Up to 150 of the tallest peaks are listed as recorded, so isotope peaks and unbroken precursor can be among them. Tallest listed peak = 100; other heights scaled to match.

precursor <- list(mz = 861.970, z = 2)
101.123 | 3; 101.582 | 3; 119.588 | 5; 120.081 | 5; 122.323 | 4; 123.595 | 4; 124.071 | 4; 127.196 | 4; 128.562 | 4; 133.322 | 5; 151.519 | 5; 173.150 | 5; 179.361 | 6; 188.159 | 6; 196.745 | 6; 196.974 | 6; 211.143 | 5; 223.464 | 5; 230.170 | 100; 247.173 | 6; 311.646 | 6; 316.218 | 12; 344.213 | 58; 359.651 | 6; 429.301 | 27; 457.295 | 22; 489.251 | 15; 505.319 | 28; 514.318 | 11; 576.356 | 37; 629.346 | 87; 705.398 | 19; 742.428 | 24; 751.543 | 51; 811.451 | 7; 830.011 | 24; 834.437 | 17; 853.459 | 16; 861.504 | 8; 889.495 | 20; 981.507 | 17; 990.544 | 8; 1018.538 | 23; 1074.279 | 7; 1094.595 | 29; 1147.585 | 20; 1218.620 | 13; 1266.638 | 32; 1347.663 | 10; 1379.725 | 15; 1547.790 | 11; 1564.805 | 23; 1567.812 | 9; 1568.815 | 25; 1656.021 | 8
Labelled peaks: y2 at 505.319; y3 at 576.356; y4 at 705.398; y5 at 834.437; y6 at 981.507; y7 at 1094.595; y9 at 1266.638; y10 at 1379.725; b1 at 344.213; b2 at 457.295; b3 at 514.318; b4 at 629.346; b5 at 742.428; b6 at 889.495; b7 at 1018.538; b8 at 1147.585; b9 at 1218.620; b10 at 1347.663; a1 at 316.218; a2 at 429.301; a6 at 861.504; a7 at 990.544; p-NH3^2 at 853.459; immonium F at 120.081; cleaved tag at 230.170
Putative peptide: [TMT6plex]-NIGDLFEEAEK[TMT6plex], confident
PTMs: a TMT 6/10/11-plex tag on the N-terminus and a TMT 6/10/11-plex tag on K11 | Calculated monoisotopic mass: 1721.9242 Da | Explained intensity: 70% | Bond coverage: 10 of 10 | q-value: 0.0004 | Protein's organism: Canis lupus

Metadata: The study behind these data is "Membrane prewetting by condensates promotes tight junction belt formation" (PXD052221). The sample analysed here came from Canis lupus familiaris. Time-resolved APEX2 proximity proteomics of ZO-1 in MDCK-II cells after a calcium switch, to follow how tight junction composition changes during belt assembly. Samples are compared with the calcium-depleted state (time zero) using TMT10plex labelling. Sample details: strain: MDCK-II. Cleavage enzyme: trypsin. Data acquired on Orbitrap Fusion Lumos.